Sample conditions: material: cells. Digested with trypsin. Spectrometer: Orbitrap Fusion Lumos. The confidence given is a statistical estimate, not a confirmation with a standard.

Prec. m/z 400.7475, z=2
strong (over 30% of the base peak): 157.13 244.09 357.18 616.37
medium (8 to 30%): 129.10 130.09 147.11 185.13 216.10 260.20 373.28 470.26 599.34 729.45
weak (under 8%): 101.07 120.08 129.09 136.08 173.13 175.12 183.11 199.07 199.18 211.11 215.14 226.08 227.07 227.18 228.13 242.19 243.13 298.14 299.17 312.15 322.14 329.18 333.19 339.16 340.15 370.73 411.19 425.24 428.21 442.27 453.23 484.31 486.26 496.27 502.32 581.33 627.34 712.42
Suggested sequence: ALNELLK (0.90); else AINELIK (0.05)
PTMs: none; Chemical formula: C36H65N9O11; Calculated monoisotopic mass: 799.4804 Da; Share of listed intensity explained: 90%; Cleavages seen: 6 of 6; Order not shown by the fragments: none
Annotated peaks, taking the likeliest candidate:
y1-H2O	129.10
y1-NH3	130.09
y1	147.11
a2	157.13
b2	185.13
int(LL-CO)	199.18
int(EL-CO)	215.14
int(NE-CO)	216.10
int(NE-H2O)	226.08
int(LL)	227.18
int(LN)	228.13
y2-H2O	242.19
int(EL)	243.13
int(NE)	244.09
y2	260.20
b3	299.17
int(LNE-H2O)	339.16
int(LNE)	357.18
y3	373.28
b4-NH3	411.19
b4	428.21
int(LNEL)	470.26
y4-H2O	484.31
y4	502.32
y5-NH3	599.34
y5	616.37
y6-NH3	712.42
y6	729.45